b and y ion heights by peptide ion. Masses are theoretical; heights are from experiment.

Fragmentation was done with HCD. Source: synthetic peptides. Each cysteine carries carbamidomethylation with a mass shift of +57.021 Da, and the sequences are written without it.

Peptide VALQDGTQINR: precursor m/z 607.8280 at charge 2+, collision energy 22
522.7753 1.00 y9++
803.4006 0.41 y7+
931.4592 0.27 y8+
171.1128 0.26 b2+
688.3737 0.26 y6+
466.2332 0.23 y8++
284.1969 0.23 b3+
289.1619 0.18 y2+
412.2554 0.15 b4+
558.2938 0.15 y10++
527.2824 0.14 b5+
402.2459 0.11 y3+
530.3045 0.10 y4+
1044.5432 0.10 y9+
631.3522 0.06 y5+
175.1190 0.06 y1+
926.4942 0.04 b9+
1115.5803 0.03 y10+
813.4101 0.03 b8+
685.3515 0.02 b7+
584.3038 0.02 b6+
1040.5371 0.01 b10+

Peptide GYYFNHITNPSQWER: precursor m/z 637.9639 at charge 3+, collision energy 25
846.3999 1.00 y13++
401.6957 0.51 y6++
802.3842 0.46 y6+
764.8682 0.38 y12++
618.2994 0.25 y4+
1110.5004 0.17 b9+
490.2408 0.16 y3+
221.0921 0.15 b2+
705.3315 0.15 y5+
1017.4749 0.13 y8+
691.3340 0.10 y11++
916.4272 0.09 y7+
634.3126 0.07 y10++
895.4097 0.06 b7+
996.4574 0.06 b8+
384.1554 0.05 b3+
458.7172 0.05 y7++
175.1190 0.04 y1+
782.3256 0.03 b6+
1130.5588 0.03 y9+
647.7962 0.03 b11++
555.7538 0.02 b9++
498.7323 0.02 b8++
304.1616 0.02 y2+
604.2802 0.02 b10++
711.8255 0.01 b12++
309.6534 0.01 y4++
1294.5851 0.01 b11+

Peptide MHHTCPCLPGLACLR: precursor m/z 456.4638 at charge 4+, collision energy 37
519.2708 1.00 y4+
175.1190 0.72 y1+
689.3763 0.58 y6+
448.2337 0.53 y3+
667.2439 0.38 b5+
786.4291 0.30 y7+
288.2030 0.25 y2+
462.6673 0.18 b7++
632.3549 0.17 y5+
382.6520 0.15 b6++
334.1256 0.14 b5++
924.3273 0.13 b7+
269.1067 0.13 b2+
406.1656 0.11 b3+
393.7182 0.08 y7++
507.2133 0.08 b4+

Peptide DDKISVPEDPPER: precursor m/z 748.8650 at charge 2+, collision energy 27
498.2671 1.00 y4+
839.3893 0.72 y7+
1025.4899 0.34 y9+
658.3406 0.29 b6+
999.4630 0.24 b9+
472.2402 0.22 b4+
359.1561 0.11 b3+
1138.5739 0.10 y10+
938.4578 0.07 y8+
559.2722 0.07 b5+
633.8381 0.06 y11++
691.3515 0.04 y12++
175.1190 0.03 y1+
613.2940 0.02 y5+
884.4360 0.02 b8+
742.3366 0.01 y6+
420.1983 0.01 y7++
231.0612 0.01 b2+
755.3934 0.01 b7+
401.2143 0.01 y3+

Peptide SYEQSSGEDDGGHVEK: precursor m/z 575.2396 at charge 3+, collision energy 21
737.3080 1.00 y14++
251.1026 0.36 b2+
608.7574 0.31 y12++
672.7867 0.28 y13++
565.2415 0.13 y11++
380.1452 0.12 b3+
521.7255 0.08 y10++
508.2038 0.04 b4+
856.3795 0.03 y8+
428.6934 0.03 y8++
313.6665 0.03 y6++
818.8397 0.02 y15++
626.3256 0.02 y6+
595.2358 0.02 b5+
1216.5077 0.02 y12+
1042.4436 0.02 y10+

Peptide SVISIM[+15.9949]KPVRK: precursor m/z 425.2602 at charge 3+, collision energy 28
544.3364 1.00 y9++
487.7944 0.53 y8++
499.3351 0.25 y4+
187.1077 0.20 b2+
444.2784 0.16 y7++
627.4301 0.11 y5+
387.7364 0.10 y6++
774.4655 0.10 y6+
974.5815 0.03 y8+
593.8707 0.03 y10++
887.5495 0.02 y7+
147.1128 0.02 y1+
300.1918 0.01 b3+
303.2139 0.01 y2+
250.1712 0.01 y4++
402.2823 0.01 y3+

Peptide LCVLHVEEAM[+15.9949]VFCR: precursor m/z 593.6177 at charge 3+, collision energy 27
833.3809 1.00 y13++
482.2180 0.70 y3+
581.2864 0.67 y4+
753.3656 0.61 y12++
274.1220 0.49 b2+
647.2894 0.35 y10++
728.3218 0.31 y5+
526.2657 0.27 b9++
703.8314 0.26 y11++
1051.5240 0.24 b9+
1057.4441 0.22 y8+
175.1190 0.17 y1+
599.7834 0.16 b10++
335.1496 0.16 y2+
1156.5126 0.16 y9+
623.3334 0.15 b5+
980.4870 0.14 b8+
799.3589 0.14 y6+
851.4444 0.12 b7+
490.7471 0.08 b8++
364.6646 0.08 y5++
722.4018 0.08 b6+
373.1904 0.08 b3+
1198.5594 0.05 b10+
426.2258 0.05 b7++
928.4016 0.05 y7+